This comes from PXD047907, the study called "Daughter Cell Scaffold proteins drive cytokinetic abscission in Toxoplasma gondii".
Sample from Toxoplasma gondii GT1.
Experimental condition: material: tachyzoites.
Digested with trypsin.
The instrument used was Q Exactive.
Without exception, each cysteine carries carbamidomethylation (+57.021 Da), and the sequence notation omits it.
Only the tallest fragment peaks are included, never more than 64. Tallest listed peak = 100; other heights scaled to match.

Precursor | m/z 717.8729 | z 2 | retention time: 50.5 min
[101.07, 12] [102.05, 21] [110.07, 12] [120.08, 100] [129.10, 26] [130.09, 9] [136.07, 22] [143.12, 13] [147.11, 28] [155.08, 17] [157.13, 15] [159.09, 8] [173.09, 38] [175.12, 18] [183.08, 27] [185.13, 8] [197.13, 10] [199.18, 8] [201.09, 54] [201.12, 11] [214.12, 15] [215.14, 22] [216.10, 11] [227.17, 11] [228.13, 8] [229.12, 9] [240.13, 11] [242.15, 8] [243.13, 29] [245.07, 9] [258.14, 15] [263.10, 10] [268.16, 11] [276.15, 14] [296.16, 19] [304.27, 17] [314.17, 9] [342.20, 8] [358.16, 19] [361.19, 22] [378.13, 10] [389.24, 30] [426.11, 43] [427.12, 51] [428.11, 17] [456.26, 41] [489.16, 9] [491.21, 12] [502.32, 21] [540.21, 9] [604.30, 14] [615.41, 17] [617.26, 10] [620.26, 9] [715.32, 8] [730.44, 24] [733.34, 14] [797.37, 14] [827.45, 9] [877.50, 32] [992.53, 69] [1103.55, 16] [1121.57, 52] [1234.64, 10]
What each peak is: a1 = 102.05, immonium F = 120.08, y1-H2O = 129.10, y1-NH3 = 130.09, y1 = 147.11, internal AL-CO = 157.13, a2 = 173.09, b2-H2O = 183.08, internal AL = 185.13, internal LL-CO = 199.18, b2 = 201.09, internal DL-CO = 201.12, internal LE-CO = 215.14, internal LL = 227.17, internal DL = 229.12, internal LE = 243.13, internal ED = 245.07, y2-H2O = 258.14, internal DF = 263.10, y2 = 276.15, b3-H2O = 296.16, b3 = 314.17, internal DLL = 342.20, internal DFD = 378.13, y3 = 389.24, internal DFDL = 491.21, y4 = 502.32, y5 = 615.41, y6 = 730.44, y7 = 877.50, y8 = 992.53, y9 = 1121.57
Peptide candidates:
1. EALEDFDLLLEK [almost certain]
Chemical formula: C65H103N13O23
Monoisotopic mass: 1433.7290 Da
Mass error: +1.6 ppm
Matched intensity: 60%
Bonds covered: 10 of 11
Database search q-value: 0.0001
Organism: Toxoplasma gondii
Precursor neutral mass: 1433.731 Da